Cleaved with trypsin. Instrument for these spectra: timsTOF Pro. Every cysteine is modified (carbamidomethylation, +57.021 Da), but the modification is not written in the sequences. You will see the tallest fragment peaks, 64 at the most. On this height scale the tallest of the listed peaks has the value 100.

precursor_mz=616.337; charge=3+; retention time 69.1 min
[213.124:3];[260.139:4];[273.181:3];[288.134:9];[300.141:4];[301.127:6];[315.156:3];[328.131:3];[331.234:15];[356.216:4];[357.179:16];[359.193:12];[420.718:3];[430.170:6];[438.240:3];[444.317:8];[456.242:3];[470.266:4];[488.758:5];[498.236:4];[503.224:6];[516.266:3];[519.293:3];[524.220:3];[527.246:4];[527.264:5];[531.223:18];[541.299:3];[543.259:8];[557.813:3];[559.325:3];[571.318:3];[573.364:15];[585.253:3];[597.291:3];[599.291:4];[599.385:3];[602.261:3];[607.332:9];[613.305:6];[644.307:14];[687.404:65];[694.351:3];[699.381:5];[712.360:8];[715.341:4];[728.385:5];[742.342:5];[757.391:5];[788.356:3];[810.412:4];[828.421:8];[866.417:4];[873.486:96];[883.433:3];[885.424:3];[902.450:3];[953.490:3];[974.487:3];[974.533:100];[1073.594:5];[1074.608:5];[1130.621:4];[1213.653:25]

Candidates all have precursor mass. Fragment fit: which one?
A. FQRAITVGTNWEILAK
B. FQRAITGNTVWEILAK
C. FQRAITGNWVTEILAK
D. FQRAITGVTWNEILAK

D, peptide FQRAITGVTWNEILAK. b and y ions matched to peaks: 6 for A, 5 for B, 5 for C and 8 for D.

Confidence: 0.90
Interpreted peaks: y3 at 331.234, y4 at 444.317, y5 at 573.364, y6 at 687.404, y9 at 1073.594, y10 at 1130.621, b8 at 873.486, b9 at 974.533, y11-H2O at 1213.653, y11-H2O++ at 607.332, b6-H2O at 699.381, b7-NH3 at 757.391, int TW-CO at 260.139, int TW at 288.134, int WN at 301.127, int EIL at 356.216, int TGVT at 359.193, int WNE at 430.170, int WNEI at 543.259